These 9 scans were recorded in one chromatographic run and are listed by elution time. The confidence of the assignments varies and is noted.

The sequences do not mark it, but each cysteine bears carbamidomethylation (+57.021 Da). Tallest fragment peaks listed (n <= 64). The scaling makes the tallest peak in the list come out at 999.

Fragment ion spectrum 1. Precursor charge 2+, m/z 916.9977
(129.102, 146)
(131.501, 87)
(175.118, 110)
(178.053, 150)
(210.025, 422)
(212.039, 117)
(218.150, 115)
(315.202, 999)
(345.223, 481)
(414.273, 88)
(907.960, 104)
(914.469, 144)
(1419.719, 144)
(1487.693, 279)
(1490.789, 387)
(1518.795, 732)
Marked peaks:
129.102 y1-H2O
218.150 y2
315.202 y3
414.273 y4
1419.719 b14
1490.789 a15
1518.795 b15
Possible sequences: {"AATLNAATGRYEVTVPAK": "tentative, 60%"}

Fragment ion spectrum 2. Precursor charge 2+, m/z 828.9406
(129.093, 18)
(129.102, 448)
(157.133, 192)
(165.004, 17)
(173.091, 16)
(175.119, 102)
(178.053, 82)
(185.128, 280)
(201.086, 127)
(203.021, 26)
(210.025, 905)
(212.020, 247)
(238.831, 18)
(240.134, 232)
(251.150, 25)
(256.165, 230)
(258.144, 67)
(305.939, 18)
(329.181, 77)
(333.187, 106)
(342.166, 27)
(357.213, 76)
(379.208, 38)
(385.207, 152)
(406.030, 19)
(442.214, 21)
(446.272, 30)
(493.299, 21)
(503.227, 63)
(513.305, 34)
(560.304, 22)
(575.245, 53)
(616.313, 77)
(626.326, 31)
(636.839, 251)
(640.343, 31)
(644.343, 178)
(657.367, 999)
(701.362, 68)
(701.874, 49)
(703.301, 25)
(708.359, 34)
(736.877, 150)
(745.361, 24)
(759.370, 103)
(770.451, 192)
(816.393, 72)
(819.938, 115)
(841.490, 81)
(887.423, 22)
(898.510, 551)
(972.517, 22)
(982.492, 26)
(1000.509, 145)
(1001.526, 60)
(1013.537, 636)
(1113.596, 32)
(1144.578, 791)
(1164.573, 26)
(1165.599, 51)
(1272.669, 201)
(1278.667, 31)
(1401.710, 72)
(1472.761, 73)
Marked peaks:
157.133 a2
173.091 AE-CO internal
175.119 y1
185.128 b2
201.086 AE internal
240.134 EK-H2O internal
256.165 b3
258.144 EK internal
329.181 AEK internal
333.187 y3
357.213 a4
385.207 b4
446.272 y4
513.305 b5
626.326 b6-H2O
636.839 y12++
640.343 y6-NH3
644.343 b6
657.367 y6
701.362 y13++
736.877 y14++
759.370 b7
770.451 y7
816.393 b8
819.938 prec-H2O++
841.490 y8
887.423 b9
898.510 y9
972.517 a10
982.492 b10-H2O
1000.509 b10
1013.537 y10
1144.578 y11
1272.669 y12
1401.710 y13
1472.761 y14
Possible sequences: {"AIAEKMDGAIPNLSAR": "firm, 99%"}
Share of listed intensity explained: 73%
Bond coverage: 12 of 15
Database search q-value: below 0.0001

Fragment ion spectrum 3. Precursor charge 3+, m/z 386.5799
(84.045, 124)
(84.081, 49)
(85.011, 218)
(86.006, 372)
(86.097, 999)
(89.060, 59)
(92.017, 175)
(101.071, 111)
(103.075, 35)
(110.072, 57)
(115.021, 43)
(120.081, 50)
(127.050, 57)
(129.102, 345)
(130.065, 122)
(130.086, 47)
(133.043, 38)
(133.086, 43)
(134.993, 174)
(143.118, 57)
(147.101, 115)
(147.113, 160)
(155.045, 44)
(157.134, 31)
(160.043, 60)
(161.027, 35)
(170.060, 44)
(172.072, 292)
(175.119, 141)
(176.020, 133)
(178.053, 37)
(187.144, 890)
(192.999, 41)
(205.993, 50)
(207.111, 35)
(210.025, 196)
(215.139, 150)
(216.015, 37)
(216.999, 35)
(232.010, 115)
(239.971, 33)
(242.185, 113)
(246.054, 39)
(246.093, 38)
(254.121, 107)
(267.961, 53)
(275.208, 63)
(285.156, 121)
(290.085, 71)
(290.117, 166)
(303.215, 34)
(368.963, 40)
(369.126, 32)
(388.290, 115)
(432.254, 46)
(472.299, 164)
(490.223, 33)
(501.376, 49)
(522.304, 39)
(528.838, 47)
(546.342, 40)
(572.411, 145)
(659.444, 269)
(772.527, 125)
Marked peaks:
84.081 immonium K-NH3
86.097 immonium L/I
129.102 y1-H2O
130.086 y1-NH3
147.113 y1
172.072 GN internal
187.144 a2
215.139 b2
242.185 LK internal
275.208 y2
285.156 LGN internal
388.290 y3
472.299 y9++
501.376 y4
528.838 y10++
572.411 y5
659.444 y6
772.527 y7
Possible sequences: {"TLGNLSAILKK": "firm, 99%"}
Share of listed intensity explained: 53%
Bond coverage: 9 of 10
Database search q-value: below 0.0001

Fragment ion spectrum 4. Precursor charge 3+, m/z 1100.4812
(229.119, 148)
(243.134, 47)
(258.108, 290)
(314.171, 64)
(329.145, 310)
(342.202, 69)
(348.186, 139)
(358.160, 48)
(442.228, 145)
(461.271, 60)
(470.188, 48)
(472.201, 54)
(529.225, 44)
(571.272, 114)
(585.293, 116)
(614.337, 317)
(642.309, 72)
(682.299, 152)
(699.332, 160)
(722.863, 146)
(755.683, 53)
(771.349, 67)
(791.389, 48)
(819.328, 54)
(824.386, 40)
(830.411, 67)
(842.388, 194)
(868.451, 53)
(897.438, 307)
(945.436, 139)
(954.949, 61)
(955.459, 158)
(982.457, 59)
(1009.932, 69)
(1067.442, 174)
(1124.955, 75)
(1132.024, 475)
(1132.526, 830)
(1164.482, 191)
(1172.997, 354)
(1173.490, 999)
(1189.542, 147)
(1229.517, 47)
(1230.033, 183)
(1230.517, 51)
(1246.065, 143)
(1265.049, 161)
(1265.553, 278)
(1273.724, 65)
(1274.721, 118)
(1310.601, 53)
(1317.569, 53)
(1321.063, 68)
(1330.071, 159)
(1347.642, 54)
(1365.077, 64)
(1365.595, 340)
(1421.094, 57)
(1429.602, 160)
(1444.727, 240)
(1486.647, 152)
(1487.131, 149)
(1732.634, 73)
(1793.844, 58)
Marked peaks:
258.108 b3
314.171 ALE internal
329.145 b4
442.228 b5
571.272 b6
614.337 y5
642.309 b7
771.349 b8
824.386 b9-H2O
830.411 y7
842.388 b9
945.436 y8
955.459 b10
1009.932 y17++
1067.442 y18++
1164.482 y20-NH3++
1172.997 y20++
1229.517 y21++
1265.049 y22++
1265.553 y22++ isotope
1317.569 y11
1321.063 y23-NH3++
1365.077 y24++
1421.094 y25-NH3++
1429.602 y25++
Possible sequences: {"DAAALEAEALPNDESLEQDEQDDTDGERPR": "good, 90%"}
Share of listed intensity explained: 37%
Bond coverage: 14 of 29
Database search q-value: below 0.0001

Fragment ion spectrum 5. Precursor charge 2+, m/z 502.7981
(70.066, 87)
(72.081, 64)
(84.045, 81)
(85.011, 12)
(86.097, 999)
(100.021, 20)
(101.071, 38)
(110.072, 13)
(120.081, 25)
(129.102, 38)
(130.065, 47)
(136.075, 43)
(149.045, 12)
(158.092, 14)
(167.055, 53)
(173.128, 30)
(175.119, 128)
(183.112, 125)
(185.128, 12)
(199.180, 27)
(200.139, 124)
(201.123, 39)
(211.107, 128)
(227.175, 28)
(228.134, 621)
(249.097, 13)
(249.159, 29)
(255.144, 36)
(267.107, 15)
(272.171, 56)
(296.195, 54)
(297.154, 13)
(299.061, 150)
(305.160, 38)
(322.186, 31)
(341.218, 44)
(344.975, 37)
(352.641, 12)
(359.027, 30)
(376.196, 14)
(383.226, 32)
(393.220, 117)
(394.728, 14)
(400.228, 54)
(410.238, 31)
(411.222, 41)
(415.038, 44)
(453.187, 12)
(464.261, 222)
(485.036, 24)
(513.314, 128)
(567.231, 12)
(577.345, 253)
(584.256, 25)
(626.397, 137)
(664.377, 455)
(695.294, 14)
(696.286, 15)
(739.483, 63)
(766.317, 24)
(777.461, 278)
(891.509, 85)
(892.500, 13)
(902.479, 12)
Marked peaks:
86.097 immonium L/I
120.081 immonium F
158.092 y1-NH3
173.128 LS-CO internal
175.119 y1
183.112 LS-H2O internal
185.128 LA internal
200.139 a2
201.123 LS internal
211.107 b2-NH3
228.134 b2
305.160 y2-NH3
322.186 y2
341.218 b3
376.196 y3-NH3
393.220 y3
410.238 b4-H2O
411.222 b4-NH3
464.261 y4
577.345 y5
664.377 y6
777.461 y7
891.509 y8
Possible sequences: {"LNLSLAAFR": "firm, 99%"}
Share of listed intensity explained: 70%
Bond coverage: 8 of 8
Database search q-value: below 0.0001

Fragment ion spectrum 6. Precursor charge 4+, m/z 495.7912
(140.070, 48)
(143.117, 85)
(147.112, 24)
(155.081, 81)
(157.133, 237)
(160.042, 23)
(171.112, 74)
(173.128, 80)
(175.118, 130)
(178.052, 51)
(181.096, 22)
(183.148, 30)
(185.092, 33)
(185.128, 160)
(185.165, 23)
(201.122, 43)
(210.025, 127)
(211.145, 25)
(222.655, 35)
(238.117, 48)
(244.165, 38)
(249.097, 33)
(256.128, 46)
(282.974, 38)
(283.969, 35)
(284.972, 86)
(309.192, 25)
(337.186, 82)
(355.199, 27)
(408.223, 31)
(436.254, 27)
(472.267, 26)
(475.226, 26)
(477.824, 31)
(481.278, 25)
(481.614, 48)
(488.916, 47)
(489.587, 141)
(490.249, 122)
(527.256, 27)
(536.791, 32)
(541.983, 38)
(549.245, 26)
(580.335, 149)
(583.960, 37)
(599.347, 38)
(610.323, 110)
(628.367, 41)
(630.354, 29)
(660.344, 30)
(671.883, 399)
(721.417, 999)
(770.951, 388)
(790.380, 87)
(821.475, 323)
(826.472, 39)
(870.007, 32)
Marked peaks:
155.081 GP internal
157.133 a2
173.128 TV-CO internal
175.118 y1
183.148 PL-CO internal
185.128 b2
201.122 TV internal
211.145 PL internal
238.117 GPT-H2O internal
256.128 GPT internal
355.199 GPTV internal
481.278 y13+++
580.335 y16+++
599.347 y17+++
628.367 y11++
630.354 y6
671.883 y12++
721.417 y13++
770.951 y14++
821.475 y15++
870.007 y16++
Possible sequences: {"LAGPTVVSMRPLKAAEAIR": "firm, 99%"}
Share of listed intensity explained: 65%
Bond coverage: 9 of 18
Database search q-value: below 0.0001

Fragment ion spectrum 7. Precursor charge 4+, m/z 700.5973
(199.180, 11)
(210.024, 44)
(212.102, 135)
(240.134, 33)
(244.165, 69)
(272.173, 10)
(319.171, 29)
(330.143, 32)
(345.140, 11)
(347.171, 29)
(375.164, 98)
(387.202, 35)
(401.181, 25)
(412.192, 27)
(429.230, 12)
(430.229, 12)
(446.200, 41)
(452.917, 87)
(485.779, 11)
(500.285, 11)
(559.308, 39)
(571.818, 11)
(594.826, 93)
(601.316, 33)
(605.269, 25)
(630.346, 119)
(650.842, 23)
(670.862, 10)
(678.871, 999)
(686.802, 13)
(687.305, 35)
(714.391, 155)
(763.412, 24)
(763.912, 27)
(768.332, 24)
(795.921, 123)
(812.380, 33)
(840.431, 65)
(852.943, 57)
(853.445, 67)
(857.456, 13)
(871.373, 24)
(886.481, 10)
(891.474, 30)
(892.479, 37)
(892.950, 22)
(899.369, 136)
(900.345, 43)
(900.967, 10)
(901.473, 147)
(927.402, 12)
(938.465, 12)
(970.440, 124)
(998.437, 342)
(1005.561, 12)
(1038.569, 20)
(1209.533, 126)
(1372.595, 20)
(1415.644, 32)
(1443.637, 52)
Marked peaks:
212.102 PN internal
240.134 APA internal
319.171 y3
375.164 PNY internal
387.202 PAAF internal
429.230 y8++
446.200 PNYA internal
452.917 y13+++
485.779 y9++
500.285 PAAFI internal
559.308 y10++
594.826 y11++
601.316 y17+++
605.269 b5
630.346 y12++
678.871 y13++
686.802 b11++
714.391 y14++
768.332 b6
795.921 y15++
840.431 y8-NH3
852.943 y16++
853.445 y16++ isotope
857.456 y8
871.373 a7
892.950 y17-NH3++
899.369 b7
901.473 y17++
970.440 a8
998.437 b8
1209.533 b10
1372.595 b11
1415.644 a12
1443.637 b12
Possible sequences: {"ADFDRYMVPNYAPAAFIPVRGEGSR": "firm, 99%"}
Share of listed intensity explained: 84%
Bond coverage: 14 of 24
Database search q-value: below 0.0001

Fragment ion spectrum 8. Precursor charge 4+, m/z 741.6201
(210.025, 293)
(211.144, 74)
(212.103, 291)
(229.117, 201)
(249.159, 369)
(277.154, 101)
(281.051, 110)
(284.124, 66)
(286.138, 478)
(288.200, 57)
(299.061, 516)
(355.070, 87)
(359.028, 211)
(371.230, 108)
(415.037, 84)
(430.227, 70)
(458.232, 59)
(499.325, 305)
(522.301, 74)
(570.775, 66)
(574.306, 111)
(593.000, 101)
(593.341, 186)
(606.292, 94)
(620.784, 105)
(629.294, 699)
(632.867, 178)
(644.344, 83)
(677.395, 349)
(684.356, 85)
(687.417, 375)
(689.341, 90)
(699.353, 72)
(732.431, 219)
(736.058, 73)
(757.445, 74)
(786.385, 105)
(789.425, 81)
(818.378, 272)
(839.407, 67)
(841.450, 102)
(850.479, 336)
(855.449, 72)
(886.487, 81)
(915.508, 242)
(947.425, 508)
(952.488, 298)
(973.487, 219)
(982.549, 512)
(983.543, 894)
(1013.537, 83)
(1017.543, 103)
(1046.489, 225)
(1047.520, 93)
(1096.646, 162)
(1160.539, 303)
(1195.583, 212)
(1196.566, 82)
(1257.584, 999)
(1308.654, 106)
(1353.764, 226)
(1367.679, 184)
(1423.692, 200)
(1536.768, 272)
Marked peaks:
286.138 b3
574.306 y4
620.784 y10-NH3++
629.294 y10++
689.341 y5
818.378 y6
947.425 y7
1046.489 y8
1047.520 y17-H2O++
1160.539 y9
1195.583 b21++
1257.584 y10
Possible sequences: {"GLDIDQLPHVVNYELPNVEEDYVHR": "good, 90%"}
Share of listed intensity explained: 30%
Bond coverage: 8 of 24
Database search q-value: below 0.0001

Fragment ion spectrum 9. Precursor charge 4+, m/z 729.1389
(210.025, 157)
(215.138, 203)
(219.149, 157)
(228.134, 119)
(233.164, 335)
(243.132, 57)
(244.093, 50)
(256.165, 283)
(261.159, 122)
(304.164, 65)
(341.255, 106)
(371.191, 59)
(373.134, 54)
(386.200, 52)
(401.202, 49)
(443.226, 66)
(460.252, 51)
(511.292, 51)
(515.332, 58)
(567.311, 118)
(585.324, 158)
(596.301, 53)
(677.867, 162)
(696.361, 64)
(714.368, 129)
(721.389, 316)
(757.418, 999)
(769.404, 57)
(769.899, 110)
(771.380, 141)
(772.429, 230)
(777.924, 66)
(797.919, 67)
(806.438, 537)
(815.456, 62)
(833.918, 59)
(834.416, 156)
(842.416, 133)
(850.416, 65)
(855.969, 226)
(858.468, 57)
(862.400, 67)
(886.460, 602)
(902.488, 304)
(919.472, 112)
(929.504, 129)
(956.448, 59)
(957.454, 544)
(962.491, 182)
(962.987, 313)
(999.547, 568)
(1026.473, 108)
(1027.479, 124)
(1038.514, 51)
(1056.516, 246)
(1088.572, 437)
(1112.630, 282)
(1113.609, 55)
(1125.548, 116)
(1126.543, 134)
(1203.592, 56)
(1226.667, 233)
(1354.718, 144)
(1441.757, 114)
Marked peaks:
215.138 b2
228.134 NL internal
243.132 LE internal
244.093 GAD internal
304.164 FVG internal
371.191 LADA internal
373.134 EGAD internal
401.202 b4
567.311 b6-H2O
585.324 b6
677.867 y12++
696.361 b7-H2O
714.368 b7
721.389 y13++
757.418 y6
769.404 y14-NH3++
771.380 b8
777.924 y14++
797.919 y15-NH3++
806.438 y15++
842.416 b9
855.969 y16++
886.460 y7
929.504 y17++
957.454 b10
999.547 y8
1038.514 b11-H2O
1056.516 b11
1112.630 y9
1203.592 b12
1226.667 y10
1354.718 y12
1441.757 y13
Possible sequences: {"TLADALEGADVFVGLSGANLLEPEDLKR": "firm, 99%"}
Share of listed intensity explained: 62%
Bond coverage: 18 of 27
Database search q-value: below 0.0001

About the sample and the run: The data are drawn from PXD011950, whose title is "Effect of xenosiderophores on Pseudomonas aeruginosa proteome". The biological source of the sample is Pseudomonas aeruginosa PAO1. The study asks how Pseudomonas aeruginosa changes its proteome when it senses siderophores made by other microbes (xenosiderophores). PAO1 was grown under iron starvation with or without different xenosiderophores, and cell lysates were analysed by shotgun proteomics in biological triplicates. Sample conditions: strain: PAO1; material: cell lysate; medium: iron-starvation medium. The peptides result from digestion with trypsin. Spectra from Q Exactive.